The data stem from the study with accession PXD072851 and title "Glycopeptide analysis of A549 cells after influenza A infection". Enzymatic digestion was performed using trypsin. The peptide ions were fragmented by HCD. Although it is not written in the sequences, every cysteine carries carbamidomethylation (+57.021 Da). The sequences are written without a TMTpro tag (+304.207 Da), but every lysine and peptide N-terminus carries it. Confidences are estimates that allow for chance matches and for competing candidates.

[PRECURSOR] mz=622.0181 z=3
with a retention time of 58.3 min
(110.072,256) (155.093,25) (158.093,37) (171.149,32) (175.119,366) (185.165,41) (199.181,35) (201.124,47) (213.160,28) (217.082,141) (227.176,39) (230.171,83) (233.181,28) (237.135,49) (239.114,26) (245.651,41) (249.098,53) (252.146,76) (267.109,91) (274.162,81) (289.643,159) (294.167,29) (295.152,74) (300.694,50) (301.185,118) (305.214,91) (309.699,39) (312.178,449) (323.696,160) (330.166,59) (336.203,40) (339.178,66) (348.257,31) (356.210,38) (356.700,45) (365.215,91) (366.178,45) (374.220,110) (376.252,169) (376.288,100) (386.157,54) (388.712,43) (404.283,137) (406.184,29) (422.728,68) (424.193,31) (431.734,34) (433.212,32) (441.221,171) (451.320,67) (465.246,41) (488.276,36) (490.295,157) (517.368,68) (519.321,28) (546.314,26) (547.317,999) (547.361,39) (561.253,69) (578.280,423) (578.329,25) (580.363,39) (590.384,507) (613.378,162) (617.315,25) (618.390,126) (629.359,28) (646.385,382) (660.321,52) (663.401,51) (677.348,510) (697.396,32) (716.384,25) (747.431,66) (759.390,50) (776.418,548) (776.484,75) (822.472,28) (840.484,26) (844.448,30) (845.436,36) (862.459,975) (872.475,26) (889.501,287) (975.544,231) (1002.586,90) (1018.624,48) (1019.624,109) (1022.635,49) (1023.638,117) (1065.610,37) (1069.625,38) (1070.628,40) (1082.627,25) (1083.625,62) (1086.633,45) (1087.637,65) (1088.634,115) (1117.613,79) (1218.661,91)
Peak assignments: 547.317 -> b3 | 862.459 -> b6 | 776.418 -> y6 | 677.348 -> y5 | 312.178 -> y2 | 578.280 -> y4 | 646.385 -> b4 | 175.119 -> y1 | 889.501 -> y7 | 110.072 -> H immonium | 975.544 -> b7 | 441.221 -> y3 | 376.252 -> b1 | 289.643 -> y4++ | 490.295 -> b2 | 217.082 -> internal-TD | 618.390 -> a4 | 1088.634 -> b8 | 1218.661 -> y10 | 305.214 -> tag ion | 267.109 -> internal-HE | 1002.586 -> y8 | 1117.613 -> y9 | 295.152 -> y2-NH3 | 561.253 -> y4-NH3 | 339.178 -> y5++ | 747.431 -> b5 | 330.166 -> internal-TDL | 249.098 -> internal-HE-H2O | 660.321 -> y5-NH3 | 759.390 -> y6-NH3 | 237.135 -> internal-VH | 201.124 -> internal-VT | 366.178 -> internal-VHE | 388.712 -> y6++ | 185.165 -> internal-LV-CO | 465.246 -> internal-VVHE | 336.203 -> internal-VVH | 227.176 -> internal-LL | 158.093 -> y1-NH3 | 845.436 -> b6-NH3 | 199.181 -> internal-LL-CO | 424.193 -> y3-NH3 | 348.257 -> a1 | 844.448 -> b6-H2O | 294.167 -> y2-H2O | 629.359 -> b4-NH3 | 519.321 -> a3 | 213.160 -> internal-LV | 872.475 -> y7-NH3 | 239.114 -> internal-HE-CO
Interpretation: ANGVTDLLVVHEHR
How sure: 0.99
Modified residues: only the fixed ones
Formula: C75[13C]7H135N23[15N]2O24
Calculated monoisotopic mass: 1863.0287 Da
Precursor error: +2.0 ppm
Protein: U3 small nucleolar ribonucleoprotein protein IMP4 (IMP4, Q96G21)
Position in protein: 130-143
Precursor neutral mass: 1863.032 Da
Order taken from the database: none